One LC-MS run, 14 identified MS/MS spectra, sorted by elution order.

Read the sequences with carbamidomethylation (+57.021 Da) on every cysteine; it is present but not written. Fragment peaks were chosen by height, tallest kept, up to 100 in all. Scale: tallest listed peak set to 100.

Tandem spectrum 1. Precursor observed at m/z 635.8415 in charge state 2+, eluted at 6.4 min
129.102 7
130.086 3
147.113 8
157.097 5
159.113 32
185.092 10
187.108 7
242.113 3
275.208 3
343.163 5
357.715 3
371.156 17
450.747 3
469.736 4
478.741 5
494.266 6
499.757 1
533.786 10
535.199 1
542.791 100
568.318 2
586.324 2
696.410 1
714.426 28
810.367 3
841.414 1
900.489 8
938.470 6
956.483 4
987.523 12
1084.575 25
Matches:
- SVPSGEPGREKK (99%)
Modified residues: none
Share of listed intensity explained: 90%
Bond coverage: 6 of 11
Protein match: Sperm equatorial segment protein 1 (SPESP1, Q6UW49)
Species: Homo sapiens
Neutral mass: 1269.668 Da
Order not shown by the fragments: S1-V2, G5-E6, P7-E10
Assignments:
129.10 → y1-18
130.09 → y1-17
147.11 → y1
157.10 → internal-PS-28
159.11 → a2
185.09 → internal-PS
187.11 → b2
242.11 → internal-PSG
275.21 → y2
357.72 → y6^2
371.16 → internal-PSGE
450.75 → y8^2
494.27 → y9^2
533.79 → y10-18^2
542.79 → y10^2
568.32 → internal-PGREK
696.41 → y6-18
714.43 → y6
900.49 → y8
987.52 → y9
1084.58 → y10

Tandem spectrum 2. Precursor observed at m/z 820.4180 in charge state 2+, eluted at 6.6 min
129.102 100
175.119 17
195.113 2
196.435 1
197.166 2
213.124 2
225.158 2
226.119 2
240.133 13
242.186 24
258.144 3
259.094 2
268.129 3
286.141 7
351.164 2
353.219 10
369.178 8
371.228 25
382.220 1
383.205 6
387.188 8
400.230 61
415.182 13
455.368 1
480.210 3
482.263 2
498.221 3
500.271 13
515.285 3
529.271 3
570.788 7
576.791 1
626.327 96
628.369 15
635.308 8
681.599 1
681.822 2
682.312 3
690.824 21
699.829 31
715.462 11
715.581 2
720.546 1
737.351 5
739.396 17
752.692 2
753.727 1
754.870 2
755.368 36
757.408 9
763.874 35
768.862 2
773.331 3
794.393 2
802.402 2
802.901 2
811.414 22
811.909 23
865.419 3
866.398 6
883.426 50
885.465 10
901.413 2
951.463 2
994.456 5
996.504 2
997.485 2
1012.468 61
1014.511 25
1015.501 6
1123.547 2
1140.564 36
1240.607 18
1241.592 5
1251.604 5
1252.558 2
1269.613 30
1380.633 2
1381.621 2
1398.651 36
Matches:
- LKEEKEQEPEPQR (99%)
Modified residues: none
Share of listed intensity explained: 81%
Bond coverage: 11 of 12
Protein match: Leucine-rich repeat-containing protein 23 (LRRC23, Q53EV4)
Species: Homo sapiens
Neutral mass: 1638.821 Da
Order not shown by the fragments: P11-Q12
Assignments:
175.12 → y1
225.16 → b2-17
226.12 → internal-PQ
240.13 → internal-KE-18
242.19 → b2
258.14 → internal-KE
259.09 → internal-EE
353.22 → b3-18
369.18 → y6-18^2
371.23 → b3
382.22 → y3-18
383.21 → y3-17
387.19 → internal-KEE
400.23 → y3
482.26 → b4-18
498.22 → y8-17^2
500.27 → b4
515.29 → internal-KEEK
529.27 → y4
570.79 → y9^2
626.33 → y5
628.37 → b5
635.31 → y10^2
690.82 → y11-18^2
699.83 → y11^2
737.35 → y6-18
739.40 → b6-18
754.87 → y12-18^2
755.37 → y6
757.41 → b6
763.87 → y12^2
811.41 → precursor-18^2
811.91 → precursor-17^2
865.42 → y7-18
866.40 → y7-17
883.43 → y7
885.47 → b7
994.46 → y8-18
996.50 → b8-18
997.49 → b8-17
1012.47 → y8
1014.51 → b8
1123.55 → y9-17
1140.56 → y9
1240.61 → b10
1251.60 → y10-18
1269.61 → y10
1380.63 → y11-18
1381.62 → y11-17
1398.65 → y11

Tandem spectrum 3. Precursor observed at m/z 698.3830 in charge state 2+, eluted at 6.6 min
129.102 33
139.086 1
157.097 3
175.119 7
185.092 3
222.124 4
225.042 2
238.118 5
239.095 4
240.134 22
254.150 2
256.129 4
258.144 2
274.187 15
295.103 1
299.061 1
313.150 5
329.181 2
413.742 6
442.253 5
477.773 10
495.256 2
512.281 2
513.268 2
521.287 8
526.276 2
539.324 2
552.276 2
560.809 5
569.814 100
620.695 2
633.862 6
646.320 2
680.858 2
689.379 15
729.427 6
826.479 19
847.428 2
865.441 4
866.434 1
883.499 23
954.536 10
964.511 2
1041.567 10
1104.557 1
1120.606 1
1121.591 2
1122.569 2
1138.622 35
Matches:
- EKPSAGPPTKEVR (99%)
Modified residues: none
Share of listed intensity explained: 84%
Bond coverage: 10 of 12
Protein match: Stabilizer of axonemal microtubules 4 (SAXO4, Q7Z5V6)
Species: Homo sapiens
Neutral mass: 1394.751 Da
Order not shown by the fragments: P8-T9, K10-E11
Assignments:
157.10 → internal-PS-28
175.12 → y1
185.09 → internal-PS
238.12 → internal-PSA-18
240.13 → b2-18
256.13 → internal-PSA
258.14 → b2
274.19 → y2
313.15 → internal-PSAG
413.74 → y7^2
442.25 → y8^2
477.77 → y9^2
495.26 → b5-18
512.28 → y10-18^2
513.27 → b5
521.29 → y10^2
552.28 → b6-18
560.81 → y11-18^2
569.81 → y11^2
633.86 → y12^2
689.38 → precursor-18^2
729.43 → y6
826.48 → y7
847.43 → b9-18
865.44 → b9
883.50 → y8
954.54 → y9
1041.57 → y10
1120.61 → y11-18
1121.59 → y11-17
1122.57 → b11
1138.62 → y11

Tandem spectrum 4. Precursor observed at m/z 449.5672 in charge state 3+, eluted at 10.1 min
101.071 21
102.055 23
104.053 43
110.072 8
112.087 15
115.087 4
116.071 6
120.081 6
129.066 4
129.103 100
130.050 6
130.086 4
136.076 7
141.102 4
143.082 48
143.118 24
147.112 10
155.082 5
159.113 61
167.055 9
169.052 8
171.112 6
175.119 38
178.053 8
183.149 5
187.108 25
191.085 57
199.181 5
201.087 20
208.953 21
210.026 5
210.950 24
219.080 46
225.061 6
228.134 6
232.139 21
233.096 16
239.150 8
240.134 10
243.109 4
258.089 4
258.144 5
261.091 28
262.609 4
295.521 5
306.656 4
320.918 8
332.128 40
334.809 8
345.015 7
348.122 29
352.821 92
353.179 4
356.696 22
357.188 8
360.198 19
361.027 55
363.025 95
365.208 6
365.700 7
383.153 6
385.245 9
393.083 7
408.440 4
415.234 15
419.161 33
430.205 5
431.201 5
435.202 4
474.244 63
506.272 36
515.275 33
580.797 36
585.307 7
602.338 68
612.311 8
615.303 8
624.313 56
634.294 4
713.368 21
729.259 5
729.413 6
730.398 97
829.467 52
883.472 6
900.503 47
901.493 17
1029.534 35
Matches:
- VSMEAVQKNQGR (99%)
Modified residues: none
Share of listed intensity explained: 62%
Bond coverage: 11 of 11
Protein match: Quinone oxidoreductase-like protein 1 (CRYZL1, O95825)
Species: Homo sapiens
Neutral mass: 1345.680 Da
Order not shown by the fragments: none
Assignments:
101.07 → imm(Q)
102.06 → imm(E)
104.05 → imm(M)
112.09 → imm(R-17)
143.12 → internal-AV-28
159.11 → a2
171.11 → internal-AV
175.12 → y1
187.11 → b2
191.09 → internal-SM-28
201.09 → internal-EA
219.08 → internal-SM
228.13 → internal-VQ
232.14 → y2
233.10 → internal-ME-28
243.11 → internal-NQ
261.09 → internal-ME
332.13 → internal-MEA
348.12 → internal-SME
357.19 → y6-17^2
360.20 → y3
365.70 → y6^2
415.23 → y7^2
419.16 → internal-SMEA
474.24 → y4
506.27 → y9-18^2
515.28 → y9^2
580.80 → y10^2
585.31 → y5-17
602.34 → y5
615.30 → y11-18^2
624.31 → y11^2
713.37 → y6-17
730.40 → y6
829.47 → y7
883.47 → y8-17
900.50 → y8
1029.53 → y9

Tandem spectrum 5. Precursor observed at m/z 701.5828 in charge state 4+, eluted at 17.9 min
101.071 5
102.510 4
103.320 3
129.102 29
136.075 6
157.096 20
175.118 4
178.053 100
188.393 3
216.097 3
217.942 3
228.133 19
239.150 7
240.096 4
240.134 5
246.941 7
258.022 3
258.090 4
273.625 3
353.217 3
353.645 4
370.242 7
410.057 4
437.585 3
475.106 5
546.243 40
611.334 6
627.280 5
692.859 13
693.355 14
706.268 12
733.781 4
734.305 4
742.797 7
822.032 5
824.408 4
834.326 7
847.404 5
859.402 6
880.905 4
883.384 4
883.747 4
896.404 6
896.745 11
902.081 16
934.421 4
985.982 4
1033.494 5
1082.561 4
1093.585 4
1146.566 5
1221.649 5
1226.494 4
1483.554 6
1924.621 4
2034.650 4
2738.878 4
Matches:
- VGALSQLRTEHKPCTYQQCPCNR (90%)
Modified residues: only the fixed ones
Share of listed intensity explained: 37%
Bond coverage: 8 of 22
Protein match: Protein MENT (MENT, Q9BUN1)
Species: Homo sapiens
Neutral mass: 2802.302 Da
Order not shown by the fragments: L4-C14, T15-Q17, P20-N22
Assignments:
101.07 → imm(Q)
129.10 → a2
136.08 → imm(Y)
157.10 → b2
175.12 → y1
228.13 → b3
273.63 → y4^2
353.65 → y5^2
546.24 → y4
706.27 → y5
733.78 → y11-17^2
834.33 → y6
859.40 → y20^3
902.08 → y22^3
1226.49 → y9

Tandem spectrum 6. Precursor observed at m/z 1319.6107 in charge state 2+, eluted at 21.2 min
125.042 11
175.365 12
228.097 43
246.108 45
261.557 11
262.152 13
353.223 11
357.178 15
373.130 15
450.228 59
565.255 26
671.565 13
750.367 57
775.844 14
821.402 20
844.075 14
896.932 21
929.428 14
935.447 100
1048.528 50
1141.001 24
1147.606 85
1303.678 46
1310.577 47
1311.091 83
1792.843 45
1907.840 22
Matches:
- SSAINEEDGSSEEGVVINAGKDSTSR (90%)
Modified residues: none
Share of listed intensity explained: 82%
Bond coverage: 11 of 25
Protein match: Protein MENT (MENT, Q9BUN1)
Species: Homo sapiens
Neutral mass: 2637.207 Da
Order not shown by the fragments: S1-A3, I4-D8, G9-E13, G14-V15, G20-K21, S23-T24, S25-R26
Assignments:
228.10 → b3-18
246.11 → b3
262.15 → y2
373.13 → internal-NEE
450.23 → y4
565.26 → y5
750.37 → y7
821.40 → y8
896.93 → y18^2
935.45 → y9
1048.53 → y10
1147.61 → y11
1303.68 → y13
1310.58 → precursor-18^2
1311.09 → precursor-17^2
1792.84 → y18

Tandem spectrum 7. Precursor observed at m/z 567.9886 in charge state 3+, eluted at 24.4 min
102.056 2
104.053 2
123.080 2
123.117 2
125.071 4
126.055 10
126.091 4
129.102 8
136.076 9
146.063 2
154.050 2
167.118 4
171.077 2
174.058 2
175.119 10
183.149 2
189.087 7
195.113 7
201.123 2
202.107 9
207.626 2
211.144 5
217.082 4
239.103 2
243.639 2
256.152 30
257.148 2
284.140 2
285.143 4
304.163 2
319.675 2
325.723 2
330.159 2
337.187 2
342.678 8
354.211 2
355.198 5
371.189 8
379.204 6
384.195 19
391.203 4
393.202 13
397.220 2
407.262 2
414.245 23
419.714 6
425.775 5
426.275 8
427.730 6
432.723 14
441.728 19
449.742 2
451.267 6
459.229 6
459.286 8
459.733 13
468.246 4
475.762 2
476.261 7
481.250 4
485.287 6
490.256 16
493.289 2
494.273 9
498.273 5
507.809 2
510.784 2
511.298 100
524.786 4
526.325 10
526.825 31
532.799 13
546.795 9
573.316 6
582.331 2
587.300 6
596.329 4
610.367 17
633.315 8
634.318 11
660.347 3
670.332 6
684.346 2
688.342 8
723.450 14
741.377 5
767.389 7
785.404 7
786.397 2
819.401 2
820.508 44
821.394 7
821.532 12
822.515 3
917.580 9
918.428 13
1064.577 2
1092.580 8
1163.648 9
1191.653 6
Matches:
- [Acetyl]-MRKETPPPLVPPAAR (99%)
Modified residues: acetylation on the N-terminus
Share of listed intensity explained: 57%
Bond coverage: 11 of 14
Protein match: Methylosome protein WDR77 (WDR77, Q9BQA1)
Species: Homo sapiens
Neutral mass: 1700.944 Da
Order not shown by the fragments: K3-E4, P12-A14
Assignments:
102.06 → imm(E)
104.05 → imm(M)
146.06 → a1
167.12 → internal-PP-28
174.06 → b1
175.12 → y1
183.15 → internal-PL-28
195.11 → internal-PP
207.63 → y4^2
211.14 → internal-PL
256.15 → y5^2
285.14 → b4-18^2
330.16 → b2
337.19 → internal-PPAA
384.20 → b6-18^2
393.20 → b6^2
397.22 → y4-17
407.26 → internal-PPLV
414.25 → y4
432.72 → b7-18^2
441.73 → b7^2
459.29 → y9^2
481.25 → b8-18^2
490.26 → b8^2
494.27 → y5-17
507.81 → y10^2
511.30 → y5
546.80 → b9^2
587.30 → b4
596.33 → b10^2
610.37 → y6
660.35 → a5
670.33 → b5-18
688.34 → b5
723.45 → y7
767.39 → b6-18
785.40 → b6
820.51 → y8
1092.58 → b9
1191.65 → b10

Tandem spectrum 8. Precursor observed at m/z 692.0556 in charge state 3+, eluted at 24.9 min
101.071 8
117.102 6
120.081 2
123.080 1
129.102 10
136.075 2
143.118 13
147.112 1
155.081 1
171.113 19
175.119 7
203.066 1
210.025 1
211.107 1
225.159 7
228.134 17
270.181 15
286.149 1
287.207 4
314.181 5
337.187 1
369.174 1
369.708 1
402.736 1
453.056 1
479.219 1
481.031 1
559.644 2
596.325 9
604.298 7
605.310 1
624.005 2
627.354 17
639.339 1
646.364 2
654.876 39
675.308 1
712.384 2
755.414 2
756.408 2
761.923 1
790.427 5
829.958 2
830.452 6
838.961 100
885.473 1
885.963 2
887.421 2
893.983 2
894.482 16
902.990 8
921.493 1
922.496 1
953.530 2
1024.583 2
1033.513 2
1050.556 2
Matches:
- GLVQPGVDQRGLVQPGAVQR (99%)
Modified residues: none
Share of listed intensity explained: 75%
Bond coverage: 11 of 19
Protein match: Glutamine-rich protein 2 (QRICH2, Q9H0J4)
Species: Homo sapiens
Neutral mass: 2073.145 Da
Order not shown by the fragments: G1-L2, Q9-R10, G11-V13, P15-Q19
Assignments:
101.07 → imm(Q)
143.12 → a2
155.08 → internal-PG
171.11 → b2
175.12 → y1
228.13 → internal-VQ
270.18 → b3
286.15 → y2-17
314.18 → y6^2
369.17 → internal-PGVD
627.35 → y6
646.36 → y12-17^2
654.88 → y12^2
712.38 → y13^2
755.41 → y7
761.92 → y14^2
790.43 → y15^2
829.96 → y16-18^2
830.45 → y16-17^2
838.96 → y16^2
893.98 → y17-18^2
902.99 → y17^2
1024.58 → y10
1050.56 → b10

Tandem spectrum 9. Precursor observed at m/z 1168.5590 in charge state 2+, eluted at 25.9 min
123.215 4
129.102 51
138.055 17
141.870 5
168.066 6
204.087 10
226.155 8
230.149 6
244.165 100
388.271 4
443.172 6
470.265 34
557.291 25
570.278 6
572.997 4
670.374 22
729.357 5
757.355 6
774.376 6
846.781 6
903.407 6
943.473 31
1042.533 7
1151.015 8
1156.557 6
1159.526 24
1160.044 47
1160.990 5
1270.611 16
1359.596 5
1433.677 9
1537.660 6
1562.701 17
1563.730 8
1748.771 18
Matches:
- QTETKWEYNNVGTDLSPEPK (90%)
Modified residues: none
Share of listed intensity explained: 71%
Bond coverage: 9 of 19
Neutral mass: 2335.103 Da
Order not shown by the fragments: Q1-W6, G12-D14, P17-E18, P19-K20
Assignments:
129.10 → y1-18
226.16 → y2-18
230.15 → internal-TK
244.17 → y2
443.17 → b4-17
470.27 → y4
557.29 → y5
570.28 → b5-18
670.37 → y6
757.36 → b6-17
774.38 → b6
903.41 → b7
943.47 → y9
1042.53 → y10
1160.04 → precursor-17^2
1270.61 → y12
1433.68 → y13

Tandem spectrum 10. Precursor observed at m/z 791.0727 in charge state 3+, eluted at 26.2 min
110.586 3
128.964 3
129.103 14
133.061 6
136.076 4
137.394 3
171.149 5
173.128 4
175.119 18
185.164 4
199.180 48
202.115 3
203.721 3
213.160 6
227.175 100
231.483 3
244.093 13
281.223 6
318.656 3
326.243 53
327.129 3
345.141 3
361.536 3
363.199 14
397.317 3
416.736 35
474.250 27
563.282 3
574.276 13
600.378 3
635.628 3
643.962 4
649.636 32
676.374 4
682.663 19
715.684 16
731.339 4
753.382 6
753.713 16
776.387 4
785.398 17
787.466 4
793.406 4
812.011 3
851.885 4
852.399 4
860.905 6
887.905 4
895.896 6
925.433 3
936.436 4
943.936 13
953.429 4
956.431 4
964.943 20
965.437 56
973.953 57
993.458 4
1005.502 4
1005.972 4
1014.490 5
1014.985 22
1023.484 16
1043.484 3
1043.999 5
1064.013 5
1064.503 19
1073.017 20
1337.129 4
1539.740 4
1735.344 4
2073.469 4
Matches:
- LLVVPENENRMEDRLAETSR (99%)
Modified residues: none
Share of listed intensity explained: 74%
Bond coverage: 11 of 19
Protein match: Testis-specific serine/threonine-protein kinase 2 (TSSK2, Q96PF2)
Species: Homo sapiens
Neutral mass: 2370.196 Da
Order not shown by the fragments: N7-E12, R14-L15, A16-E17, T18-S19
Assignments:
175.12 → y1
185.16 → internal-LV-28
199.18 → a2
213.16 → internal-LV
227.18 → b2
244.09 → internal-EN
326.24 → b3
363.20 → y3
416.74 → y7^2
474.25 → y8^2
563.28 → y5
682.66 → y17^3
715.68 → y18^3
753.38 → y19^3
753.71 → y19^3 isotope
785.40 → precursor-17^3
852.40 → y14-17^2
860.91 → y14^2
925.43 → y15^2
964.94 → y16-18^2
965.44 → y16-17^2
973.95 → y16^2
1014.49 → y17-18^2
1014.99 → y17-17^2
1023.48 → y17^2
1064.01 → y18-18^2
1064.50 → y18-17^2
1073.02 → y18^2
1539.74 → b13

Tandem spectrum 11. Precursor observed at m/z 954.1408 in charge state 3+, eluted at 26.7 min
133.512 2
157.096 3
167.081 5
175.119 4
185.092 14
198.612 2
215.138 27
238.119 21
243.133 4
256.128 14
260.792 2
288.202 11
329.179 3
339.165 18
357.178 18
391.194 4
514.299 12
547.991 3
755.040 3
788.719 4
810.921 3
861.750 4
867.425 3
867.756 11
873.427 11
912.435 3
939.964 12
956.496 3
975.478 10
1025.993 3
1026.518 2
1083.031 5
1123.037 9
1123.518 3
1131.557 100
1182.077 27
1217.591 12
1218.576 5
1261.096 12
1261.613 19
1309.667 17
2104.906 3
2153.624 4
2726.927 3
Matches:
- ELPSATPNTAGSSSTRFIANSQEPEIR (90%)
Modified residues: none
Share of listed intensity explained: 73%
Bond coverage: 12 of 26
Protein match: Protein MENT (MENT, Q9BUN1)
Species: Homo sapiens
Neutral mass: 2859.401 Da
Order not shown by the fragments: E1-L2, G11-E23, P24-E25
Assignments:
157.10 → internal-PS-28
167.08 → internal-PS-18
175.12 → y1
185.09 → internal-PS
215.14 → a2
238.12 → internal-PSA-18
243.13 → b2
256.13 → internal-PSA
288.20 → y2
357.18 → internal-PSAT
514.30 → y4
873.43 → y25^3
939.96 → y17^2
975.48 → y18^2
1025.99 → y19^2
1083.03 → y20^2
1123.04 → y21-17^2
1131.56 → y21^2
1182.08 → y22^2
1217.59 → y23^2
1261.10 → y24^2

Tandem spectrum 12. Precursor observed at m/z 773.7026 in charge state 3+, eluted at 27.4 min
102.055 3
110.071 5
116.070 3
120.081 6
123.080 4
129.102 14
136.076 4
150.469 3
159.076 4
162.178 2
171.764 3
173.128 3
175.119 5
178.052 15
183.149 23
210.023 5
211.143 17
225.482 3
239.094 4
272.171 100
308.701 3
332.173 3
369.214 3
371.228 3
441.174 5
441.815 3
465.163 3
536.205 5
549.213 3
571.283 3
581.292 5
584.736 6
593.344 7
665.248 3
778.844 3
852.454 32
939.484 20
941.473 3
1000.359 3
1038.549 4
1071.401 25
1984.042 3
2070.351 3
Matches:
- SSHEPM[Oxidation]EDAAPIVSPLASPDPR (99%)
Modified residues: oxidation on M6
Share of listed intensity explained: 72%
Bond coverage: 11 of 21
Protein match: Spermatogenesis-associated protein 31C1 (SPATA31C1, P0DKV0)
Species: Homo sapiens
Neutral mass: 2318.086 Da
Order not shown by the fragments: S1-E4, P5-D8, P15-A17, S18-D20
Assignments:
102.06 → imm(E)
110.07 → imm(H)
159.08 → internal-AS
175.12 → y1
183.15 → internal-PI-28
211.14 → internal-PI
272.17 → y2
369.21 → internal-SPLA
441.17 → b4
465.16 → b8^2
536.21 → b10^2
571.28 → y5
581.29 → internal-PLASPD
584.74 → b11^2
852.45 → y8
939.48 → y9
1000.36 → b9
1038.55 → y10
1071.40 → b10

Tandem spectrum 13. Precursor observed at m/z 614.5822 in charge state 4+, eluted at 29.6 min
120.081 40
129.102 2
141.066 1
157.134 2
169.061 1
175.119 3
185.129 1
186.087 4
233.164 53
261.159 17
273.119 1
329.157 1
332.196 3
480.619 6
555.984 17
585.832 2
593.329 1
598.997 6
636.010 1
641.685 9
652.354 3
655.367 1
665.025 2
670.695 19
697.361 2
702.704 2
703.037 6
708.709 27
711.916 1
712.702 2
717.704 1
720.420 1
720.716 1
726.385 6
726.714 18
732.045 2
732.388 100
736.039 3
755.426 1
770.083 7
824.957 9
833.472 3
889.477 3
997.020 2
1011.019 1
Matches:
- FIANSQEPEIRLTSSLPRSPGR (90%)
Modified residues: none
Share of listed intensity explained: 86%
Bond coverage: 10 of 21
Protein match: Protein MENT (MENT, Q9BUN1)
Species: Homo sapiens
Neutral mass: 2454.300 Da
Order not shown by the fragments: P8-E9, I10-R11, L12-G21
Assignments:
120.08 → imm(F)
157.13 → internal-IA-28
175.12 → y1
185.13 → internal-IA
186.09 → internal-AN
233.16 → a2
261.16 → b2
273.12 → internal-ANS
332.20 → b3
480.62 → y13^3
555.98 → y15^3
585.83 → y11^2
599.00 → y16^3
641.69 → y17^3
652.35 → y6-17
655.37 → y12-17^2
670.70 → y18^3
708.71 → y19^3
711.92 → y13-17^2
720.42 → y13^2
732.39 → y20^3
770.08 → y21^3
824.96 → y15-17^2
833.47 → y15^2
889.48 → y16-17^2
997.02 → y18-17^2

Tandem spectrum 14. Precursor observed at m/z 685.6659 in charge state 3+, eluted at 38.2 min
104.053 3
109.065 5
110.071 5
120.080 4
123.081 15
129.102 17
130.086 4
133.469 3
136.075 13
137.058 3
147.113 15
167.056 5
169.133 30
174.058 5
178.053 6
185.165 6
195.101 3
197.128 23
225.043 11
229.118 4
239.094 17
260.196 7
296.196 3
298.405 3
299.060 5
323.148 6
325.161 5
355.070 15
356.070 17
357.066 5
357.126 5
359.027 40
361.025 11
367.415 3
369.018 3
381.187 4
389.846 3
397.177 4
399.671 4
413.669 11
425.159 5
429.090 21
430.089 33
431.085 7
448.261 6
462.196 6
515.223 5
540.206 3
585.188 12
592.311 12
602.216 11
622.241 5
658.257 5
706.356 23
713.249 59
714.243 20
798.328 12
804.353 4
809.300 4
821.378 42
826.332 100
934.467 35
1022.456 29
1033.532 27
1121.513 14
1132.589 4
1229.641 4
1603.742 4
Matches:
- [Acetyl]-MNHCQLPVVIDNGSGMIK (99%)
Modified residues: acetylation on the N-terminus
Share of listed intensity explained: 60%
Bond coverage: 14 of 17
Protein match: Actin-related protein T3 (ACTRT3, Q9BYD9)
Species: Homo sapiens
Neutral mass: 2053.976 Da
Order not shown by the fragments: N2-H3, G13-S14, G15-M16
Assignments:
104.05 → imm(M)
110.07 → imm(H)
129.10 → y1-18
130.09 → y1-17
147.11 → y1
169.13 → internal-PV-28
174.06 → b1
197.13 → internal-PV
229.12 → internal-ID
260.20 → y2
296.20 → internal-PVV
357.13 → b5^2
413.67 → b6^2
425.16 → b3
448.26 → y4
462.20 → b7^2
585.19 → b4
592.31 → y6
706.36 → y7
713.25 → b5
809.30 → b6-17
821.38 → y8
826.33 → b6
934.47 → y9
1022.46 → b8
1033.53 → y10
1121.51 → b9
1132.59 → y11
1229.64 → y12

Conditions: The material is from Homo sapiens. Sample details: material: ejaculated spermatozoa. Protease for the digest: trypsin. Tandem mass spectra were obtained by HCD.